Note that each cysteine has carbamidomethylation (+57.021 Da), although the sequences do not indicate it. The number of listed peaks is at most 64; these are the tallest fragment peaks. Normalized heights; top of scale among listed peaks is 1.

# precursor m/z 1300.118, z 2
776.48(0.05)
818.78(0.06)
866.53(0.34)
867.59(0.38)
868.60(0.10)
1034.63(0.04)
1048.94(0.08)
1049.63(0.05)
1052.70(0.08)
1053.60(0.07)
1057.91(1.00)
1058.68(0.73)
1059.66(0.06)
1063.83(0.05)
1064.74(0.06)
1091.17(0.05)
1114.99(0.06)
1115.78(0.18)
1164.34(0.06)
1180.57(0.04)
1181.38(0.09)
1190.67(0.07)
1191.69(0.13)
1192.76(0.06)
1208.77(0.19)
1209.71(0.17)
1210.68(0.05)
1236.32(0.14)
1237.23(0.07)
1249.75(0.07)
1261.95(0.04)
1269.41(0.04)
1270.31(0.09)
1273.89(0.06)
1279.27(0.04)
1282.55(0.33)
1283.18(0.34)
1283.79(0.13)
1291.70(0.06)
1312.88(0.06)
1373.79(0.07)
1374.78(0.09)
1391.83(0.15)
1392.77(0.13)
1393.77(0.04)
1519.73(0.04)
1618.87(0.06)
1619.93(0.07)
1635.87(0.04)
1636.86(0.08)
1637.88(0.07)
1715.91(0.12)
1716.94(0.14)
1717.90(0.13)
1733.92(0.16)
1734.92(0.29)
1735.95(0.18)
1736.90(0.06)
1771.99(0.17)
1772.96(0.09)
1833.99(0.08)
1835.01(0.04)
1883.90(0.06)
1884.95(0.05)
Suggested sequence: ELKDMFAEVGGVDRADVVTGYDGR, 0.90
Mods: none
Elemental formula: C111H175N31O39S
Monoisotopic mass: 2598.2384 Da
Intensity explained: 43%
Backbone bonds with an ion: 5 of 23
Protein's organism: Chlamydomonas reinhardtii
Stretches of unproven order: E1-D4, M5-E8, V9-D13, A15-D16, V17-R24
Assignments:
- y20^2, 1057.91
- b16^2, 867.59
- y8, 866.53
- y11, 1208.77
- y11 M+1, 1209.71
- b16, 1733.92
- b13, 1391.83
- b16-NH3, 1716.94
- b13 M+1, 1392.77
- b16-NH3 M+1, 1717.90
- y11-NH3, 1191.69
- b16-H2O, 1715.91
- b13-NH3, 1374.78
- y10, 1052.70
- y11-H2O, 1190.67
- b13-H2O, 1373.79
- y11-NH3 M+1, 1192.76
- y16, 1635.87
- y10-H2O, 1034.63

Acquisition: The sample was sourced from Chlamydomonas reinhardtii. Experimental condition: run type: fraction series; strain: UTEX 2337 (cell wall-less); material: whole cells; extract: nuclear extract (CelLytic PN kit); method: size exclusion fractionation (BioSep-SEC-s4000), Orbitrap Fusion; fraction: 34. The proteins had been digested by trypsin. Fragments were measured at unit resolution, so match them within 0.5 m/z.